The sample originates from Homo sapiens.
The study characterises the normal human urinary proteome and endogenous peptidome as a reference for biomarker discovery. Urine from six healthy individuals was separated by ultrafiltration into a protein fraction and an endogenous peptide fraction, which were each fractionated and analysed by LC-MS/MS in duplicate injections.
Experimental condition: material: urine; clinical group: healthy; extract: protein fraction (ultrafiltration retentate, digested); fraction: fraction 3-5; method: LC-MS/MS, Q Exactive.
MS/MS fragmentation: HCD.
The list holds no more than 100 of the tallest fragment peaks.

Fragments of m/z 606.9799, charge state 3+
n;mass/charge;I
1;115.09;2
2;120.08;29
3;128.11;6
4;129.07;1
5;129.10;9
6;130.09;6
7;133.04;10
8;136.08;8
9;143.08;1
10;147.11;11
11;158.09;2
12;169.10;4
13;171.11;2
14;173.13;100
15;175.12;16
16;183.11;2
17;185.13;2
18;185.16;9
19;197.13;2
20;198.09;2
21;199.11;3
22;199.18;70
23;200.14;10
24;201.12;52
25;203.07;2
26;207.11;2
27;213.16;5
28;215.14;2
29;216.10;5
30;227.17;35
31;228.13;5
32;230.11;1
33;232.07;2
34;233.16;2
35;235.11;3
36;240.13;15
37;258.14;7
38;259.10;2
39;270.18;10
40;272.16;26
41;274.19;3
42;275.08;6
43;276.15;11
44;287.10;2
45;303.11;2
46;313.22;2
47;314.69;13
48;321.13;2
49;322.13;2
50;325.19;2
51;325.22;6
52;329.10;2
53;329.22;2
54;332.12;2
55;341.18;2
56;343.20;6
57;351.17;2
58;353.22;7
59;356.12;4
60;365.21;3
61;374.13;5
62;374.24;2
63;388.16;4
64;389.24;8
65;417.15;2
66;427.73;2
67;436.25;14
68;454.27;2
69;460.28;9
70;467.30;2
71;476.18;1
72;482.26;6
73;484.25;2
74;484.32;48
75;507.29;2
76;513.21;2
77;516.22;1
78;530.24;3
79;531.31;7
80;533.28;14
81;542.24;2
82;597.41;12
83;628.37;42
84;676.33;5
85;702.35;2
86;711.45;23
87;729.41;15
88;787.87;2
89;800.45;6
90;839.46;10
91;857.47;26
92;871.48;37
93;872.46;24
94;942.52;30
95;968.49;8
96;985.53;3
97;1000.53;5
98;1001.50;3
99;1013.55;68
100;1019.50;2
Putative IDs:
1. LLFSDGNSQGATPAAIEK 0.99
PTMs: none; Explained intensity: 36%; Bond coverage: 12 of 17; Protein match: Collagen alpha-1(VI) chain (COL6A1, P12109); Observed mass: 1817.918 Da; Stretches of unproven order: S4-S8
Identified fragments:
120.08 → imm. F
129.10 → y1-H2O
130.09 → y1-NH3
147.11 → y1
199.18 → a2
227.17 → b2
230.11 → internal GAT
240.13 → internal PAA
258.14 → y2-H2O
259.10 → internal GNS
276.15 → y2
287.10 → internal DGN
314.69 → y6²⁺
341.18 → internal ATPA
353.22 → internal PAAI
365.21 → y7²⁺
374.13 → internal SDGN
374.24 → b3
389.24 → y3
460.28 → y4
482.26 → internal PAAIE
531.31 → y5
628.37 → y6
729.41 → y7
800.45 → y8
839.46 → y9-H2O
857.47 → y9
968.49 → y10-NH3
985.53 → y10